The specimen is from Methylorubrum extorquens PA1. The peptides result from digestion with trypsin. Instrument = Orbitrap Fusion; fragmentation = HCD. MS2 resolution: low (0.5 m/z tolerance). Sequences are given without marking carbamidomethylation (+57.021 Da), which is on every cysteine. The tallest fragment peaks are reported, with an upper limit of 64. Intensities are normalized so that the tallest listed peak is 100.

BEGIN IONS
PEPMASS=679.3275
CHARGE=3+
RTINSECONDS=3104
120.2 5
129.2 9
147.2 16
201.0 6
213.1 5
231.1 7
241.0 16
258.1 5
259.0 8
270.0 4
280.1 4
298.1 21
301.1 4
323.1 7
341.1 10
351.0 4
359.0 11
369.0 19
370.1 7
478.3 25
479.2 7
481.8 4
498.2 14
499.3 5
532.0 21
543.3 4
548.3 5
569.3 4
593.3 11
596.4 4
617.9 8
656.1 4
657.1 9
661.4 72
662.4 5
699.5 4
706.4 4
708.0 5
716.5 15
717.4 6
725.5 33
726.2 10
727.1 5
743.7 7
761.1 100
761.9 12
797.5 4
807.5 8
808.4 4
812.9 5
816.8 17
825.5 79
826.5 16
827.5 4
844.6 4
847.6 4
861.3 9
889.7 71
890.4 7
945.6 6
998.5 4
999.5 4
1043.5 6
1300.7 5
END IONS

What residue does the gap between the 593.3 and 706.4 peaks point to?
Observed 113.1, residue mass 113.1, matched to leucine or isoleucine (L/I).

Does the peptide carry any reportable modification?
Negative.

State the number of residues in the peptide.
19 residues in total.

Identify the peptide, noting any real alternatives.
EEGAEAQSGDRVTIDFVGR
Assignment confidence: almost certain
Next best: nothing close

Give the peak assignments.
y(4) at 478.3, y(5) +D at 593.3, y(6) +I at 706.4, y(7) +T at 807.5, y(9)^2 +RV at 532.0, y(11)^2 +GD at 617.9, y(12)^2 +S at 661.4, y(13)^2 +Q at 725.5, y(14)^2 +A at 761.1, y(15)^2 +E at 825.5, y(16)^2 +A at 861.3, y(17)^2 +G at 889.7, b(2) +EE at 259.0, y(13)-H2O^2 at 716.5, b(2)-H2O at 241.0, b(3)-H2O at 298.1, b(5)-H2O at 498.2, a(2) at 231.1, a(4) at 359.0, y(15)-H2O^2 or y(15)-NH3^2 at 816.8, immonium F at 120.2, y(4) M+1 at 479.2, b(5)-H2O M+1 at 499.3, y(7) M+1 at 808.4

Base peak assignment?
Assignment for m/z 761.1: y(14)^2, i.e. the last 14 residues (AQSGDRVTIDFVGR), charge 2+.

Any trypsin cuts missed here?
1 missed: after R11.

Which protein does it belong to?
Trigger factor (tig, A9W5F4), residues 165 to 183.